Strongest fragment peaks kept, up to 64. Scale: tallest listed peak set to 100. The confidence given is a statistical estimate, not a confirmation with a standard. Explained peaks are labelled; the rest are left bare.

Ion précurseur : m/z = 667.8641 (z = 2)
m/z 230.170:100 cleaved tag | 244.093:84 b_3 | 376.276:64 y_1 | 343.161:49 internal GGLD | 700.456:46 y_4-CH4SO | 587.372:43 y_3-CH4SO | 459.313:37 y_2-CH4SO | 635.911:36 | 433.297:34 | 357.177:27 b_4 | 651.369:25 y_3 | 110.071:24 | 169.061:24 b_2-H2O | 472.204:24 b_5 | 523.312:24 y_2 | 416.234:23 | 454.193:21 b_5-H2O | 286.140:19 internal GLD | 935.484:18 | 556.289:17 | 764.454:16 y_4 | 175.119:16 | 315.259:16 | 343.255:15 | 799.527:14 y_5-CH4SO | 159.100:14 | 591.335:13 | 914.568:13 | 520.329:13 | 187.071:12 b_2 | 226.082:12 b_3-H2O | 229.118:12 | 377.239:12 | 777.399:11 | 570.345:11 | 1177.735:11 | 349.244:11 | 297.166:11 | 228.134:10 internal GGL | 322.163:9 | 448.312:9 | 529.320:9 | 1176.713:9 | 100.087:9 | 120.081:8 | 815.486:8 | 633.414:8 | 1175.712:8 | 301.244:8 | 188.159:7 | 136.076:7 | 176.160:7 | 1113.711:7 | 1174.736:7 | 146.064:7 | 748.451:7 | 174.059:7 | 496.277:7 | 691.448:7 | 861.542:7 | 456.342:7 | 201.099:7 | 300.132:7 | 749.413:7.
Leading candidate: [Acetyl]-SGGLDVLQM[Oxidation]K[TMT6plex] (confidence 99%)
Mods: acetylation on the N-terminus, oxidation on M9 and a TMT 6/10/11-plex tag on K10
Measured neutral mass: 1333.714 Da
Residues the ladder does not order: S1-G2

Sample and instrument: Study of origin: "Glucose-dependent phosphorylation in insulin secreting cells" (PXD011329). The biological material was derived from Rattus norvegicus. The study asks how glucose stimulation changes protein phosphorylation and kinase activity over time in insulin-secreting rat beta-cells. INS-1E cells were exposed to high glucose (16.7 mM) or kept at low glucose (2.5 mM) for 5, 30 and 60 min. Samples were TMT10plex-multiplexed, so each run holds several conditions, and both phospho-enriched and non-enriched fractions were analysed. Protease: trypsin. Recorded on LTQ Orbitrap Elite.